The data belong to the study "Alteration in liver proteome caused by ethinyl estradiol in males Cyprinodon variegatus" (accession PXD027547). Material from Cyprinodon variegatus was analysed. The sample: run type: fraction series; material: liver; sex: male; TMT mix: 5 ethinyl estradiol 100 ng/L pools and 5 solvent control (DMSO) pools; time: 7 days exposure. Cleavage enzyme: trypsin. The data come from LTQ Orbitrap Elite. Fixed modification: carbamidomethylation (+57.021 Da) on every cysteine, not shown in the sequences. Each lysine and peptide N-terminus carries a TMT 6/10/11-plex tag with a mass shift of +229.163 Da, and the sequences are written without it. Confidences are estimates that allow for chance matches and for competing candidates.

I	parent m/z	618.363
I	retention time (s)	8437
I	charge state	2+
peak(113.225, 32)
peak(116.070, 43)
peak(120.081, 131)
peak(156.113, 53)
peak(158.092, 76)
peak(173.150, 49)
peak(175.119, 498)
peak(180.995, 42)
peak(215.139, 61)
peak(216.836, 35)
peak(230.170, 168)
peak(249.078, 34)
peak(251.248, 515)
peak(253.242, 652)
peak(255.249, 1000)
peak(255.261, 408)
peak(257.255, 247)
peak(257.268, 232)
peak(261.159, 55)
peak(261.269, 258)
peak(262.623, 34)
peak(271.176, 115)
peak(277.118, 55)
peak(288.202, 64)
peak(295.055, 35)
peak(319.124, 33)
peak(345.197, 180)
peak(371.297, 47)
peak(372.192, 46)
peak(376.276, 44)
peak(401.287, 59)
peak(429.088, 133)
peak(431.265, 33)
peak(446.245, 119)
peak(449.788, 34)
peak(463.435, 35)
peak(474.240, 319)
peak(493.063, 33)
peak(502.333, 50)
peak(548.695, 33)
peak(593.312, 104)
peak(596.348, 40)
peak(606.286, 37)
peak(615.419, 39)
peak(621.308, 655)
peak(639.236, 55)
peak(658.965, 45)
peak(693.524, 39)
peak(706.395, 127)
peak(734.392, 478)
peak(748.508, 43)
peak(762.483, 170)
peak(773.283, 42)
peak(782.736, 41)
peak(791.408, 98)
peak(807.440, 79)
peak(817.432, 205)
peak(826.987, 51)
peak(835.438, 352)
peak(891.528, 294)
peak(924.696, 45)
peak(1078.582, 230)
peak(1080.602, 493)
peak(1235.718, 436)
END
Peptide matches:
* DEFLTLIR | 0.99
Mods: only the fixed ones; Monoisotopic mass: 1234.7124 Da; Matched intensity: 46%; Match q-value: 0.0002; From protein: GTP cyclohydrolase 1 (A0A3Q2DTT9); Residues: 246-253; Taxon: Cyprinodon variegatus; Residues the ladder does not order: none
Interpreted peaks:
175.119 y1
288.202 y2
401.287 y3
502.333 y4
615.419 y5
762.483 y6
891.528 y7
345.197 b1
474.240 b2
621.308 b3
734.392 b4
835.438 b5
158.092 y1-NH3
271.176 y2-NH3
817.432 b5-H2O
446.245 a2
593.312 a3
706.395 a4
807.440 a5
1235.718 parent
120.081 imm(F)
230.170 tag ion